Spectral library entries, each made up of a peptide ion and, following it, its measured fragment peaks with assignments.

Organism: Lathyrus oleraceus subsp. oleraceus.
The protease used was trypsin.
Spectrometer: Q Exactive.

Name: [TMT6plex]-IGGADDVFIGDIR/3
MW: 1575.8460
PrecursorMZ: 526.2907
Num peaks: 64
112.087 2 imm. R-NH3
115.087 2
116.071 2
120.081 47 imm. F
157.134 2
158.093 4 y1-NH3
175.119 25 y1
186.123 2
187.108 2
201.123 3
212.103 2
214.119 2
230.159 2
230.170 23 cleaved tag
233.165 10
253.166 2
253.246 18
255.256 17
257.259 14
259.264 13
271.177 9 y2-NH3
272.136 4
286.140 4 internal-IGD
288.203 90 y2
289.162 3
311.219 4
315.259 8 a1
343.254 10 b1
345.197 16
376.276 3
400.277 5 b2
457.297 14 b3
460.251 16 y4
464.271 4
485.247 3
492.267 13
500.341 7 a4
502.274 8
528.335 10 b4
556.309 3 y5-NH3
573.337 16 y5
577.355 2
605.350 4
615.358 3
618.381 3
643.361 26 b5
660.387 2
686.403 11
720.404 15 y6
734.390 2
740.380 2 b6-H2O
757.385 2
758.388 100 b6
819.467 2 y7
829.462 2 a7
849.419 11
857.458 12 b7
890.439 2
925.188 2
976.533 2
1114.596 2
1117.589 2
1193.277 2
1227.894 2
P(correct): 99%